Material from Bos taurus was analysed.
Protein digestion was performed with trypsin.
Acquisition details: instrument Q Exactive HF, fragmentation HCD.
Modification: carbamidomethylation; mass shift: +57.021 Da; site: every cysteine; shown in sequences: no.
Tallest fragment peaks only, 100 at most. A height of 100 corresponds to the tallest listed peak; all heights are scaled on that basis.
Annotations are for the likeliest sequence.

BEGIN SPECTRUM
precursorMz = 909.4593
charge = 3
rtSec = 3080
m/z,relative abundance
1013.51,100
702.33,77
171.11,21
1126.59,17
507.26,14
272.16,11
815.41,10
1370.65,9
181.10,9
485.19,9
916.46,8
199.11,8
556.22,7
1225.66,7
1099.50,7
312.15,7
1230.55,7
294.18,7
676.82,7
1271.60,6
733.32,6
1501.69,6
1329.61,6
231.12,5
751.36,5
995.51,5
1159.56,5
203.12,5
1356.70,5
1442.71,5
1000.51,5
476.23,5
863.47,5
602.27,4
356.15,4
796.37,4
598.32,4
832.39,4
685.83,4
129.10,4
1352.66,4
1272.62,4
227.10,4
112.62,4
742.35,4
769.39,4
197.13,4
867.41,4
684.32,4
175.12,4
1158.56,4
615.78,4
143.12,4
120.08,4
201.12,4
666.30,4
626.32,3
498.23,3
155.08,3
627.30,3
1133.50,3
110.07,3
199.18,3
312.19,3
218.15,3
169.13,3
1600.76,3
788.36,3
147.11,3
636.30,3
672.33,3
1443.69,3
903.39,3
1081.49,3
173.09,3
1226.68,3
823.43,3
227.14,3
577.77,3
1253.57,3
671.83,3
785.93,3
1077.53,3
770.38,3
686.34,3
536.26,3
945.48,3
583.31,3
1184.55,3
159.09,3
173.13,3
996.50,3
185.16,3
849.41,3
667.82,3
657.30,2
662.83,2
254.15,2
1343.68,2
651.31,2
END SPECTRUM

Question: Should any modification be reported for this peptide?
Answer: Yes. On the peptide: deamidation on N9.

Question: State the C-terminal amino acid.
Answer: K, lysine.

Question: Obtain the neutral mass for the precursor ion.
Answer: Result 2725.356 Da; calc: (m/z − 1.00728) × 3.

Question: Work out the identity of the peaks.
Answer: y_1 +K (147.11); y_2 +A (218.15); y_4 +EE (476.23); y_6 +PE (702.33); y_7 +I (815.41); y_8 +T (916.46); y_9 +P (1013.51); y_9++ (507.26); y_10 +L (1126.59); y_11 +V (1225.66); y_12 +M (1356.70); b_2 +VA (171.11); b_3 +T (272.16); b_6 +PVD (583.31); b_7 +W (769.39); b_11 (1184.55); b_12 +S (1271.60); b_12++ (636.30); b_13 +V (1370.65); b_13++ (685.83); b_14 +M (1501.69); b_14++ (751.36); b_15 +V (1600.76); y_1-H2O (129.10); y_2-NH3 (201.12); y_6-H2O (684.32); y_9-H2O (995.51); b_3-H2O (254.15); b_12-H2O (1253.57); b_12-H2O++ (627.30); b_13-H2O (1352.66); b_13-H2O++ (676.82); b_14-H2O++ (742.35); a_2 (143.12); int AT-H2O (155.08); int PV-CO (169.13); int AT (173.09); int TP-H2O (181.10); int PV (197.13); int TP (199.11); int VM-CO (203.12); int PE (227.10); int VM (231.12); int LPT-H2O (294.18); int PVD (312.15); int LPT (312.19); int PEE (356.15); int PEEE (485.19); int PVDW (498.23); int PEEEA (556.22); int PVDWK (626.32); immonium W (159.09)

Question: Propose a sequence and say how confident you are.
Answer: VATPVDWKN[Deamidated]GDSVMVLPTIPEEEAK
Estimated confidence: very likely

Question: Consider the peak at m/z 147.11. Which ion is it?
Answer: m/z: 147.11 | Ion: y_1 | Description: the last residue (K), charge 1+

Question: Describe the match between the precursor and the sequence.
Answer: Compared with the calculated m/z (909.4580), the error amounts to +1.5 ppm.

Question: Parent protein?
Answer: Peroxiredoxin-6 (PRDX6, O77834), residues 175 to 199.